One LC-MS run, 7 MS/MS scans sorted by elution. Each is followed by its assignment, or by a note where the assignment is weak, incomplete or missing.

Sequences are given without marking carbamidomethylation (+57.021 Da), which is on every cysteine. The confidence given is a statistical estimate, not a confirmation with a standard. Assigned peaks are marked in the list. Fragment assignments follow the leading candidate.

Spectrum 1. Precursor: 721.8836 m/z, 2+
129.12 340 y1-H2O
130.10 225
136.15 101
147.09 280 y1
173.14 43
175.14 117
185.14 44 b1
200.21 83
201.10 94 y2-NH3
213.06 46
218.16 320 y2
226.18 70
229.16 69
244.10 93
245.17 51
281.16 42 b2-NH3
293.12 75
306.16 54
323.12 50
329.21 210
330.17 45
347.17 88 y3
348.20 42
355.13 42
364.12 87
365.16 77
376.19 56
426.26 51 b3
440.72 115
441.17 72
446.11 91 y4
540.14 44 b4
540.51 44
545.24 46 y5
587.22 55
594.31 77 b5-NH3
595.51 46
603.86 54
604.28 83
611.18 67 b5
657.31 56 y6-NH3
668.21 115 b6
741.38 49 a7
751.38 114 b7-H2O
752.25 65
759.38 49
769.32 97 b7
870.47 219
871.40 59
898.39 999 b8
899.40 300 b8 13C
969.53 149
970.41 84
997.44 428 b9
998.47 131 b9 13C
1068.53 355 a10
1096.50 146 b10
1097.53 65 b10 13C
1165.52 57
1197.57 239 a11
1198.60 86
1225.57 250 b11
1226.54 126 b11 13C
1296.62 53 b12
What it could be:
#1 (fo)-RIQNAGTEVVEAK - very likely, 85%
#2 something unlisted - long shot, 15%
Theoretical neutral mass: 1441.7525 Da
Precursor mass error: +0.1 ppm
Bond coverage: 11 of 12
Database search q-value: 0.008
Protein's organism: Escherichia coli
Measured neutral mass: 1441.753 Da

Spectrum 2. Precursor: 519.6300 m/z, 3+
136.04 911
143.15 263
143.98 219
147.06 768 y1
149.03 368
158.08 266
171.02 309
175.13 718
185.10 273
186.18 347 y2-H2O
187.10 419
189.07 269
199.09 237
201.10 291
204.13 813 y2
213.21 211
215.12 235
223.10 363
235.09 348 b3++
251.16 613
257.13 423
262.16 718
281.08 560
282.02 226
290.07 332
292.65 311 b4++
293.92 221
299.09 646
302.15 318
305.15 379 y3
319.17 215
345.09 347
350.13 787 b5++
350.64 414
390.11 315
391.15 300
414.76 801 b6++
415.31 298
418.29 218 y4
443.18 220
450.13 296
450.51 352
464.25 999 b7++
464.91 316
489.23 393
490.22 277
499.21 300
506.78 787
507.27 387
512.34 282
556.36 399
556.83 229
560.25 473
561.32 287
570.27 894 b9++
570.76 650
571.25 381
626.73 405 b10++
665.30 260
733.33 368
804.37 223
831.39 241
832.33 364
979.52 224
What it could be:
#1 (carb)-IRRDDEVIVLTGK - very likely, 85%
#2 something unlisted - long shot, 15%
Theoretical neutral mass: 1555.8682 Da
Precursor mass error: -0.0 ppm
Bond coverage: 9 of 12
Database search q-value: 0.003
Protein's organism: Escherichia coli
Measured neutral mass: 1555.868 Da

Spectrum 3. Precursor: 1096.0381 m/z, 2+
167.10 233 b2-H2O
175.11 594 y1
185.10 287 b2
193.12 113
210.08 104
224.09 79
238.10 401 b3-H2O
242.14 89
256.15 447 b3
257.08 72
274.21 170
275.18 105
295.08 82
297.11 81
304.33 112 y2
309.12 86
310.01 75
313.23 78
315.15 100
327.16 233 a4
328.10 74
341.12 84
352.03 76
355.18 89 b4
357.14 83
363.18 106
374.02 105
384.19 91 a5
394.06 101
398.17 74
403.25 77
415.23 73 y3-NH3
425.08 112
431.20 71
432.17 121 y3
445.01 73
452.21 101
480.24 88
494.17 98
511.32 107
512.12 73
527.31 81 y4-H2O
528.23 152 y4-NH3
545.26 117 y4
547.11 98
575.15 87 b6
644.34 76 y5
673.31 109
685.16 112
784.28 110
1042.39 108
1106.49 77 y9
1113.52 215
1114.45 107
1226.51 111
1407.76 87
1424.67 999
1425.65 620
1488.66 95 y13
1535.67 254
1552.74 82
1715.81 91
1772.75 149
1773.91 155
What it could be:
#1 PSAVGYQPTLAEEM(ox)GVLQER - near certain, 99%
Theoretical neutral mass: 2190.0627 Da
Precursor mass error: -0.5 ppm
Bond coverage: 11 of 19
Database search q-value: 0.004
Protein's organism: Escherichia coli
Measured neutral mass: 2190.062 Da
Cleavage: one end was not made by the enzyme

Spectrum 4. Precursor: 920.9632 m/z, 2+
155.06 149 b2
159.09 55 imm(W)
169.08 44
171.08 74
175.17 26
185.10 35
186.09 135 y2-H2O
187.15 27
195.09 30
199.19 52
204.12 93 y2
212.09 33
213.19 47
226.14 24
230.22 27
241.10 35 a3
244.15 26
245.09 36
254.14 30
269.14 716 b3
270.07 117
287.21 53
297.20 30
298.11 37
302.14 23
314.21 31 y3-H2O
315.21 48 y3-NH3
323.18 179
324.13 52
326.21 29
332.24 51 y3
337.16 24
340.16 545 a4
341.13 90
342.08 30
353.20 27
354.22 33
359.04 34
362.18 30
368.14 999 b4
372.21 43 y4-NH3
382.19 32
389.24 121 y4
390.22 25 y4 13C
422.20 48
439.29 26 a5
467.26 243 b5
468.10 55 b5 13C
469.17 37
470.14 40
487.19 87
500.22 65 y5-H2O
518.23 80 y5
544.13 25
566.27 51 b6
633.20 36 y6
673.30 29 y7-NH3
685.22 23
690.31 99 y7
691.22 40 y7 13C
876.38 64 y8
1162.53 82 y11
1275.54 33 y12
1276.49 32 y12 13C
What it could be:
#1 GN(-nh3)NVVVLGTQWGDEGKGK - toss-up, 55%
#2 GNN(-nh3)VVVLGTQWGDEGKGK - long shot, 20%
#3 something unlisted - long shot, 25%
Same sequence; the site is what is uncertain.
Measured neutral mass: 1839.912 Da

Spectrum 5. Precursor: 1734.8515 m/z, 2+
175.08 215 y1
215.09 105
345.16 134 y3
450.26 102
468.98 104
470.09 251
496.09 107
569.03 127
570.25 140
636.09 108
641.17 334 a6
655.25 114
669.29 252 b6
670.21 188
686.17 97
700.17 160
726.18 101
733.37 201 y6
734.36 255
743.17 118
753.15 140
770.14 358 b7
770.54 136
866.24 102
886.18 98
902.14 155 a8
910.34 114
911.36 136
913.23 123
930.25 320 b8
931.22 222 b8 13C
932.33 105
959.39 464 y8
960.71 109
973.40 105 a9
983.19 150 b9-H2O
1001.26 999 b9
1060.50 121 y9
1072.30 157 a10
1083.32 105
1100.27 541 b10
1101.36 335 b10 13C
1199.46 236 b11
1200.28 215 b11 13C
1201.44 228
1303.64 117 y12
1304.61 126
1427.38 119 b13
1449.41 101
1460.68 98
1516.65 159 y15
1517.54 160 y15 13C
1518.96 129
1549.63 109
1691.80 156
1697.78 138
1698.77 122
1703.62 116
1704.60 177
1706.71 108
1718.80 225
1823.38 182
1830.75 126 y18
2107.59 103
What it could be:
#1 AVMDDHTCAVVVEPIQGEGGVTAATPEFLQGLR picked at isotope +1 - near certain, 99%
Theoretical neutral mass: 3466.6861 Da
Bond coverage: 15 of 32
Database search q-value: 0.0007
Protein's organism: Escherichia coli
Measured neutral mass: 3467.688 Da (M+1 peak)

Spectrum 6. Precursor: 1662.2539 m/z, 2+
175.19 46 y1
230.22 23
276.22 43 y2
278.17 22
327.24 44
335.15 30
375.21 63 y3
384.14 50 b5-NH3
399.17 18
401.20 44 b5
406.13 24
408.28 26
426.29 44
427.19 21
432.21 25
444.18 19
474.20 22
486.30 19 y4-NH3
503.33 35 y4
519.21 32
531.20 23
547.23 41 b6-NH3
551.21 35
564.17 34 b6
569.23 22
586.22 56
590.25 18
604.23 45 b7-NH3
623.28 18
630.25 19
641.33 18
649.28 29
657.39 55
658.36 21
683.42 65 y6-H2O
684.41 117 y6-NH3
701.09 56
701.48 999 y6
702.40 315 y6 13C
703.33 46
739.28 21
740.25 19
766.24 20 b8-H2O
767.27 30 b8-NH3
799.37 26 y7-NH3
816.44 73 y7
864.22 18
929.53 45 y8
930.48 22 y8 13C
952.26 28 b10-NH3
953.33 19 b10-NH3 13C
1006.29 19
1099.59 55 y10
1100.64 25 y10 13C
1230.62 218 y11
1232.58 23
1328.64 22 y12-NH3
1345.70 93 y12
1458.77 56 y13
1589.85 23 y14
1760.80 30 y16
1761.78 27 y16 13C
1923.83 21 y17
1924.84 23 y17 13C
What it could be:
#1 GGDGNYGYNAATEEYGNMIDMGILDPTKVTR picked at isotope +1 - near certain, 98%
Theoretical neutral mass: 3321.4918 Da
Bond coverage: 16 of 30
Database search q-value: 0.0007
Protein's organism: Escherichia coli
Measured neutral mass: 3322.493 Da (M+1 peak)

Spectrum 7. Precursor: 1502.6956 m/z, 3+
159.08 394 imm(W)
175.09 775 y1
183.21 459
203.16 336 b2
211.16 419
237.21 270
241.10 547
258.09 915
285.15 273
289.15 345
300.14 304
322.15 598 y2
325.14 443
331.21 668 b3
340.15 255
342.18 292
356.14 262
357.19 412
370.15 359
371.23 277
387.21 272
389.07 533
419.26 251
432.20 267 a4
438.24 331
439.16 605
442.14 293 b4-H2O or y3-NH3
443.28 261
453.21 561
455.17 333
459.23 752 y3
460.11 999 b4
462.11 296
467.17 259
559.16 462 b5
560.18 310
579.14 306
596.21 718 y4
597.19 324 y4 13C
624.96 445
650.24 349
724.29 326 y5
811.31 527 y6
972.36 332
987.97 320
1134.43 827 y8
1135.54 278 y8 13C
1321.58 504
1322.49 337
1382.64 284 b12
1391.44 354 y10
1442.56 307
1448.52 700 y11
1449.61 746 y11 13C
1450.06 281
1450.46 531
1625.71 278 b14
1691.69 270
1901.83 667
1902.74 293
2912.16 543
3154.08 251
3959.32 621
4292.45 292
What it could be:
#1 AMQEVLQQFAHVKDFVWCQEEPLNQGAWYCSQHHFR picked at isotope +2 - likely, 70%
#2 AMQEVLQQFAHVKDFVWCQEEPLNQGAWYCSQ(deam)HHFR picked at isotope +1 - long shot, 5%
#3 AMQEVLQQFAHVKDFVWCQEEPLN(deam)QGAWYCSQHHFR picked at isotope +1 - long shot, 5%
#4 something unlisted - long shot, 20%
A deamidated peptide is hard to tell from a heavier isotope of the unmodified one.
Protein's organism: Escherichia coli
Measured neutral mass: 4505.065 Da (M+2 peak)

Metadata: Organism: Escherichia coli. The study compares the proteome of an ancestral methanol-dependent Escherichia coli strain (BW25113 ΔfrmA ΔtpiA expressing mdh, hps and phi) grown on methanol plus pyruvate with that of an evolved synthetic methylotroph grown on methanol alone. Five biological replicate cultures per strain were harvested at mid-exponential phase and analysed by label-free proteomics. Cell pellets were lysed in 8 M urea by sonication, then reduced (TCEP), alkylated (iodoacetamide) and digested with trypsin. Peptides were desalted on C18 and analysed by nanoLC (M-Class, C18) on an Orbitrap Fusion Lumos. Conditions of this sample: material: cells. Protease: trypsin. Instrument for these spectra: Orbitrap Fusion Lumos. Fragment tolerance: 0.5 m/z.